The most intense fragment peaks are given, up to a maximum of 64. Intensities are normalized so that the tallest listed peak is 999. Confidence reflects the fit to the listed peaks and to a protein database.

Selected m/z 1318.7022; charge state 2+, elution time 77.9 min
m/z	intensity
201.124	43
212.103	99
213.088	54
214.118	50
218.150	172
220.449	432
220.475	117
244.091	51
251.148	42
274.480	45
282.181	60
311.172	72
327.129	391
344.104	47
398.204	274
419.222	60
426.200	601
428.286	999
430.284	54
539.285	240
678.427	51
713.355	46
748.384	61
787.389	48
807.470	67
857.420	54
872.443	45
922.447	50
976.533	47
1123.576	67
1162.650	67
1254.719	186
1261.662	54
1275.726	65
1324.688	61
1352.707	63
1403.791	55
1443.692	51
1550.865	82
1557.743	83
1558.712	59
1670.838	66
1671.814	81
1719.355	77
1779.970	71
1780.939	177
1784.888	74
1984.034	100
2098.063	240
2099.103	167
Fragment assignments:
* 218.150 = y2
* 428.286 = y4
* 678.427 = y6
* 807.470 = y7
* 1162.650 = y10
* 1275.726 = y11
* 1403.791 = y12
* 1550.865 = y13
* 1779.970 = y15
* 1984.034 = y17
* 213.088 = b2
* 327.129 = b3
* 426.200 = b4
* 539.285 = b5
* 857.420 = b8
* 201.124 = y2-17
* 398.204 = a4
* 212.103 = PN internal
* 214.118 = NV internal
* 251.148 = HI internal
* 282.181 = PLA internal
* 311.172 = PNV internal
Candidate: DPNVINGFTQFQLNLQEHIPLAK
Match confidence: 99%
Could also be: none
Formula: C120H186N32O35 | Bonds covered: 14 of 22 | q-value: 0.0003 | Order taken from the database: D1-P2, G7-F8, T9-Q10, N14-Q16, H18-I19, P20-L21, A22-K23

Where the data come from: The origin of the sample is Drosophila melanogaster. The sample: material: flight muscle. Proteolytic enzyme: trypsin. Instrument: Q Exactive HF (fragmentation by HCD).